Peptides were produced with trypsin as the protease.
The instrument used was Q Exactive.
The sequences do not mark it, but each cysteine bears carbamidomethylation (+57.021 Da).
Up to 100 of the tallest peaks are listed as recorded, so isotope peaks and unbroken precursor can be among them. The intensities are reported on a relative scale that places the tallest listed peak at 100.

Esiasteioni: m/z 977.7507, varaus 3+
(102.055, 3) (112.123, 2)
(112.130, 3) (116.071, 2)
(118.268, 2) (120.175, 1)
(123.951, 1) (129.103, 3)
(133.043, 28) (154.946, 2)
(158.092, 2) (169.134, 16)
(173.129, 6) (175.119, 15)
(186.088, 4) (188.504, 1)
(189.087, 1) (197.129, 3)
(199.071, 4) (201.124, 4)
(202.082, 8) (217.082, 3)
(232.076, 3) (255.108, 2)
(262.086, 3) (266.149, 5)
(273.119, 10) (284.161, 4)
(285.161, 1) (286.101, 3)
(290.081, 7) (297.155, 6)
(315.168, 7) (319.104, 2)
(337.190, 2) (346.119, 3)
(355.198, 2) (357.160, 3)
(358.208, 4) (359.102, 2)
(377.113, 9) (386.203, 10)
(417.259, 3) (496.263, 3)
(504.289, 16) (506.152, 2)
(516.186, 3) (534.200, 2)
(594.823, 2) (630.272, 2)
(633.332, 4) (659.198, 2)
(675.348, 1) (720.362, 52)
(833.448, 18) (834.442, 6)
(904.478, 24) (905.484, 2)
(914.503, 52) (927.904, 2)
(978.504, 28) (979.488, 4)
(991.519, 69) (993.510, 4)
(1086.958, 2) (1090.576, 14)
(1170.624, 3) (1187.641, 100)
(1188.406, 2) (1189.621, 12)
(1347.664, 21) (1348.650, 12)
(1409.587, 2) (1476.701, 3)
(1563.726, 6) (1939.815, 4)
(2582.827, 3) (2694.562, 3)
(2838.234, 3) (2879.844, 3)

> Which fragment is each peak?
175.119  y1 +R
417.259  y4 +GGK
504.289  y5 +S
633.332  y6 +E
720.362  y7 +S
833.448  y8 +I
904.478  y9 +A
991.519  y10 +S
496.263  y10 2+
1090.576  y11 +V
1187.641  y12 +P
1347.664  y13 +C
1476.701  y14 +E
1563.726  y15 +S
1939.815  y18 +SCE
1409.587  y26 2+
201.124  b2 +IS
315.168  b3 +N
386.203  b4 +A
158.092  y1-NH3
1170.624  y12-NH3
297.155  b3-H2O
173.129  a2
358.208  a4
169.134  int(PV-CO)
186.088  int(NA)
189.087  int(ES-CO)
197.129  int(PV)
199.071  int(ES-H2O)
202.082  int(SN)
217.082  int(ES)
232.076  int(AC)
255.108  int(SNA-H2O)
262.086  int(CT)
266.149  int(PVS-H2O)
273.119  int(SNA)
284.161  int(PVS)
290.081  int(CE)
346.119  int(NAC)
355.198  int(PVSA)
357.160  int(CPV)
359.102  int(SCE-H2O)
377.113  int(SCE)
506.152  int(CESE)
102.055  E immonium
133.043  C(cam) immonium
285.161  int(PVS) 13C
905.484  y9 13C

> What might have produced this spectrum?
ISNACTNCASCESECPVSAISESGGKR
Probability: 0.99